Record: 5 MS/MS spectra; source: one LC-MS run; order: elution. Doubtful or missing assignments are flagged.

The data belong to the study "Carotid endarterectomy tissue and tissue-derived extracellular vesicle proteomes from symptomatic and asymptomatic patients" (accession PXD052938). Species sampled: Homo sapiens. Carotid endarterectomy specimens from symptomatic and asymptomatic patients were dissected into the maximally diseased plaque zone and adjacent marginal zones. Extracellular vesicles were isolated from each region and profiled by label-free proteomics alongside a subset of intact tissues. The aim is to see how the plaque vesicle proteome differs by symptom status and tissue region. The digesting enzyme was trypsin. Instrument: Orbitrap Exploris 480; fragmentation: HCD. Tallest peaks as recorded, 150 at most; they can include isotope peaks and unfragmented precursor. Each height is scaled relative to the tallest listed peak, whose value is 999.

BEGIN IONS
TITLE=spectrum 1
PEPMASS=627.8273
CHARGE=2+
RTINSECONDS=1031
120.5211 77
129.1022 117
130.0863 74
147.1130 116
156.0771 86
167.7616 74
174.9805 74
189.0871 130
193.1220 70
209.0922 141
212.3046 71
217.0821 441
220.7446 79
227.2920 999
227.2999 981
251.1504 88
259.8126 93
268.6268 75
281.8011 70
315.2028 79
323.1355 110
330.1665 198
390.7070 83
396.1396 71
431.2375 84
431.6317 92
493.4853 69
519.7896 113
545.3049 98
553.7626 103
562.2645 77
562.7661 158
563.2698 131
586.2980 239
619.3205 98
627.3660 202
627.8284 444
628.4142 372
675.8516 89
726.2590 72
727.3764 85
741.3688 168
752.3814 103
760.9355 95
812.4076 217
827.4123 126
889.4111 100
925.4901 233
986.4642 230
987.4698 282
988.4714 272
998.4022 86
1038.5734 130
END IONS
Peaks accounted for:
- y1 +K, 147.1130
- y3 +PA, 315.2028
- y6 +HW(+15.99)S, 741.3688
- y7 +A, 812.4076
- y8 +L, 925.4901
- y9 +I, 1038.5734
- y9(2+), 519.7896
- b2 +SE, 217.0821
- b3 +I, 330.1665
- y1-18, 129.1022
- y1-17, 130.0863
- y5-18, 586.2980
- a2, 189.0871
- p-17(2+), 619.3205
- p(2+), 627.8284
Candidate sequences:
1. SEILAHW(+15.99)SPAK 70%
2. none of these 30%
Neutral mass: 1253.640 Da

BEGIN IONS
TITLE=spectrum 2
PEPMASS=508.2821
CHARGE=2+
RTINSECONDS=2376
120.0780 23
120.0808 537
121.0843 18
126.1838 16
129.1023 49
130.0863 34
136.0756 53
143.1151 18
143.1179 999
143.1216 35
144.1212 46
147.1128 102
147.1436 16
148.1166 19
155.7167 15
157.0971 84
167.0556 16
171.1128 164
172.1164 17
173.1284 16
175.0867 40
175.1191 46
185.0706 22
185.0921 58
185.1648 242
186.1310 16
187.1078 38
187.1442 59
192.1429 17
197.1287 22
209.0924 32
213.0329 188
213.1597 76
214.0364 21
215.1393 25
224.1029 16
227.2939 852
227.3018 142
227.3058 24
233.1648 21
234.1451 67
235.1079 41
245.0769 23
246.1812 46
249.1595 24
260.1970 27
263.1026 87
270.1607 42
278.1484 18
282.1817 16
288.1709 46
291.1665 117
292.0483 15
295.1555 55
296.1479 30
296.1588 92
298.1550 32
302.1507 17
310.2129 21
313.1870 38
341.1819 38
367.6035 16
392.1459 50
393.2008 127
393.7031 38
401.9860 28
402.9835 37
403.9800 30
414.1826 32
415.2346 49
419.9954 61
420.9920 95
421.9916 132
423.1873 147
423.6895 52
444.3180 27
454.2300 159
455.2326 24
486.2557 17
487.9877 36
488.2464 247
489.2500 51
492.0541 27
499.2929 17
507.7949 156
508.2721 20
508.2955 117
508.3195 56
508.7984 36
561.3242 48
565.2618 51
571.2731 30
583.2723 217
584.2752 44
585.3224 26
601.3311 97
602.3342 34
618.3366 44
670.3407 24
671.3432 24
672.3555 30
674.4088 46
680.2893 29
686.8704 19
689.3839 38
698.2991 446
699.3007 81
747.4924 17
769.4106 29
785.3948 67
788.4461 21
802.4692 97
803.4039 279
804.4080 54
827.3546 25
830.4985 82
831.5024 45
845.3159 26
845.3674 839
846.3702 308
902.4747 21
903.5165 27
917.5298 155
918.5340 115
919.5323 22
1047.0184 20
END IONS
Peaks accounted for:
- y1 +R, 175.1191
- y4 +PSE, 488.2464
- y5 +I, 601.3311
- y6 +W(+15.99), 803.4039
- y7 +V, 902.4747
- b2 +LV, 213.1597
- b3 +W(+15.99), 415.2346
- y6-18, 785.3948
- y6-18(2+), 393.2008
- a2, 185.1648
- y6-18(2+) isotope, 393.7031
- y4 isotope, 489.2500
- y5 isotope, 602.3342
- y6 isotope, 804.4080
Candidate sequences:
1. LVW(+15.99)IPSER 40%
2. none of these 60%
Neutral mass: 1014.550 Da

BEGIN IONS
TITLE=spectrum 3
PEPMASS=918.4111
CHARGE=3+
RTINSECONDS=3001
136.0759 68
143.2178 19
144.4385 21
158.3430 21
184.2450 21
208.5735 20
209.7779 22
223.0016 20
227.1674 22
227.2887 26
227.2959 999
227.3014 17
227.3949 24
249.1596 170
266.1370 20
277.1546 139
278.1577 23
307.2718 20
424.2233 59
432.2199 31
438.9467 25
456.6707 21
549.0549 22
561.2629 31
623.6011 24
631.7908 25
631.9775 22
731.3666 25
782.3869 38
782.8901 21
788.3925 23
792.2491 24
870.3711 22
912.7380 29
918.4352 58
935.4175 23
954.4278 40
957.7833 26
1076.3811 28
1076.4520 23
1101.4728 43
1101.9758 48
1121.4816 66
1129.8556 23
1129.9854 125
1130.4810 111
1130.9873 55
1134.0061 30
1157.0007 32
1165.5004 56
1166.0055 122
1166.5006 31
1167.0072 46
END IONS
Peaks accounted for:
- y4, 432.2199
- y5 +E, 561.2629
- y7 +AV, 731.3666
- y8 +G, 788.3925
- y20(2+), 1101.4728
- y21(2+) +G, 1129.9854
- y22(2+) +A, 1165.5004
- b2 +IY, 277.1546
- b3 +F, 424.2233
- y21-17(2+), 1121.4816
- y22-17(2+), 1157.0007
- a2, 249.1596
- p-17(3+), 912.7380
- Y immonium, 136.0759
- b2 isotope, 278.1577
- y20(2+) isotope, 1101.9758
- y21(2+) isotope, 1130.4810
- y21(2+) 2nd isotope, 1130.9873
- y22(2+) isotope, 1166.0055
- y22(2+) 2nd isotope, 1166.5006
- y22(2+) 3rd isotope, 1167.0072
Candidate sequences:
1. IYFAGTETATHW(+3.99)SGYM(+15.99)EGAVEAGER 30%
2. none of these 70%
Neutral mass: 2752.211 Da

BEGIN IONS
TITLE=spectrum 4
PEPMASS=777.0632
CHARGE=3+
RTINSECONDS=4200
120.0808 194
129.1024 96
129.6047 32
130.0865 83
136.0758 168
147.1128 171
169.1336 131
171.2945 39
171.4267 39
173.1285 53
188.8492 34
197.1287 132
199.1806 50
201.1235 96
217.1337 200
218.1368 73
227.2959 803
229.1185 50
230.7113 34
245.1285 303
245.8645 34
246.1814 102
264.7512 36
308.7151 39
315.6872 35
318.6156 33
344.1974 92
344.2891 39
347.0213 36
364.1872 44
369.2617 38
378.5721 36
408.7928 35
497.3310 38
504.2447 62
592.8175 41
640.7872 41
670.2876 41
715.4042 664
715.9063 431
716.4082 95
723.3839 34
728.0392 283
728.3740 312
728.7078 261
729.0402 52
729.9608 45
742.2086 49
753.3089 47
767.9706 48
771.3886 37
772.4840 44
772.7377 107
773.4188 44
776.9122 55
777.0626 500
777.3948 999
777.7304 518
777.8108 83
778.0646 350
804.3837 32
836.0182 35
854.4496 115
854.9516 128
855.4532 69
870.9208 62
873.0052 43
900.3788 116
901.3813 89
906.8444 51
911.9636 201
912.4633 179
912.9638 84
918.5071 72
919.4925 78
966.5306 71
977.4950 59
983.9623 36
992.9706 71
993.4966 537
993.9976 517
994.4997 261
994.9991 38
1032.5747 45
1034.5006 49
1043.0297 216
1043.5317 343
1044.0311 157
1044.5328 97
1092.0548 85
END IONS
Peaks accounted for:
- y1 +K, 147.1128
- y2 +V, 246.1814
- y3(2+) +V, 173.1285
- y14(2+), 715.4042
- y16(2+) +YD, 854.4496
- y17(2+) +D, 911.9636
- y18(2+) +Y, 993.4966
- y19(2+) +V, 1043.0297
- y20(3+) +P, 728.0392
- b2 +FP, 245.1285
- b3 +V, 344.1974
- b7, 900.3788
- b18(2+), 992.9706
- y1-18, 129.1024
- y1-17, 130.0865
- b18-18(2+), 983.9623
- a2, 217.1337
- p-17(3+), 771.3886
- p(3+), 777.0626
- PV-28 internal, 169.1336
- PV internal, 197.1287
- SL internal, 201.1235
- PVYDYD internal, 753.3089
- F immonium, 120.0808
- Y immonium, 136.0758
- a2 isotope, 218.1368
- y14(2+) isotope, 715.9063
- y14(2+) 2nd isotope, 716.4082
- y20(3+) isotope, 728.3740
- y20(3+) 2nd isotope, 728.7078
- y20(3+) 3rd isotope, 729.0402
- p(3+) isotope, 777.3948
- p(3+) 2nd isotope, 777.7304
- p(3+) 3rd isotope, 778.0646
- y16(2+) isotope, 854.9516
- y16(2+) 2nd isotope, 855.4532
- b7 isotope, 901.3813
- y17(2+) isotope, 912.4633
- y17(2+) 2nd isotope, 912.9638
- y18(2+) isotope, 993.9976
- y18(2+) 2nd isotope, 994.4997
- y18(2+) 3rd isotope, 994.9991
- y19(2+) isotope, 1043.5317
- y19(2+) 2nd isotope, 1044.0311
- y19(2+) 3rd isotope, 1044.5328
Candidate sequences:
1. FPVYDYDPSSLRDALSASVVK 90%
Calculated monoisotopic mass: 2328.1638 Da
Bonds covered: 9 of 20
Taxon: Homo sapiens
Neutral mass: 2328.168 Da

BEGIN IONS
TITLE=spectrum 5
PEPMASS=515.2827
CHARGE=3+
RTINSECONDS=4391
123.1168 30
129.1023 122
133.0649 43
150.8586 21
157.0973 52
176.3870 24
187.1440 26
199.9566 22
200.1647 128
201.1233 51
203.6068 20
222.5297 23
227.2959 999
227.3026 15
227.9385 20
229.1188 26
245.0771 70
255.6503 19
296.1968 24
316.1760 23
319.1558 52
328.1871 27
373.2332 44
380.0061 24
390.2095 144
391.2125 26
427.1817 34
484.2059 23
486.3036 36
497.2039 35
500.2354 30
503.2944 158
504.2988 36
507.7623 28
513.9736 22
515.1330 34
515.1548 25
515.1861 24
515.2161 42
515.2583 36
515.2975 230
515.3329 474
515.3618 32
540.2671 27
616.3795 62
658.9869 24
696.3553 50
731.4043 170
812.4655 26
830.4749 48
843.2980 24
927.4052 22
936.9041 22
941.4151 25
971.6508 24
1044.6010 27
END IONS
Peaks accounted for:
- y3 +TNR, 390.2095
- y4 +L, 503.2944
- y5 +I, 616.3795
- y6 +N(+0.98), 731.4043
- y7 +V, 830.4749
- y9 +TI, 1044.6010
- b2 +GV, 157.0973
- b5 +DEV, 500.2354
- y7-18, 812.4655
- b7-18, 696.3553
- a2, 129.1023
- IVN(+0.98) internal, 328.1871
- y3 isotope, 391.2125
- y4 isotope, 504.2988
Candidate sequences:
1. GVDEVTIVN(+0.98)ILTNR 99%
Calculated monoisotopic mass: 1542.8253 Da
Bonds covered: 7 of 13
Taxon: Homo sapiens
Neutral mass: 1542.826 Da